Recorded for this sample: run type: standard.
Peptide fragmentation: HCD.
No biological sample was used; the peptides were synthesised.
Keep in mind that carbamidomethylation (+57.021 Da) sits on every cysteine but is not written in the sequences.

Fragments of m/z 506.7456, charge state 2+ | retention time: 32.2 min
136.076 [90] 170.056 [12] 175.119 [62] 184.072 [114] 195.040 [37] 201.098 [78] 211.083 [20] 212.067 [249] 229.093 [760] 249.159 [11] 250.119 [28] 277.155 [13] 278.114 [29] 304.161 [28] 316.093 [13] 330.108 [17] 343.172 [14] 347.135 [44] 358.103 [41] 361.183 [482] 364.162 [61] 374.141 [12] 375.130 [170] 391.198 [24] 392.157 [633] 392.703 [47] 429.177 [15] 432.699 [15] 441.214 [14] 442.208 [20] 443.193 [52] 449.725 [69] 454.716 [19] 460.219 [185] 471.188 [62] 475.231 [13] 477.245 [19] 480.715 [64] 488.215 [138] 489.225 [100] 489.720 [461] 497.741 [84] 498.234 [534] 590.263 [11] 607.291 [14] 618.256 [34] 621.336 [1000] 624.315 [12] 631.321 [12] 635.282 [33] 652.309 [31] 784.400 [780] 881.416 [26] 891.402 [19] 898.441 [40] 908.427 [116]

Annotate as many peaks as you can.
y1 +R 175.12
y2 +E 304.16
y3 +G 361.18
y5 +LF 621.34
y6 +Y 784.40
y6^2 392.70
y7 +N 898.44
y7^2 449.73
b2 +NN 229.09
b3 +Y 392.16
b5 +LF 652.31
y3-H2O 343.17
y7-NH3 881.42
y7-NH3^2 441.21
b2-H2O 211.08
b2-NH3 212.07
b3-NH3 375.13
b4-NH3 488.22
b5-NH3 635.28
a2 201.10
a3 364.16
a5 624.32
precursor-H2O^2 497.74
precursor-NH3^2 498.23
internal YL-CO 249.16
internal NY-CO 250.12
internal YL 277.16
internal NY 278.11
internal NYL 391.20
Y immonium 136.08

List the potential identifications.
NNYLFGER - 0.99

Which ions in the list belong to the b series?
b2, b3 and b5.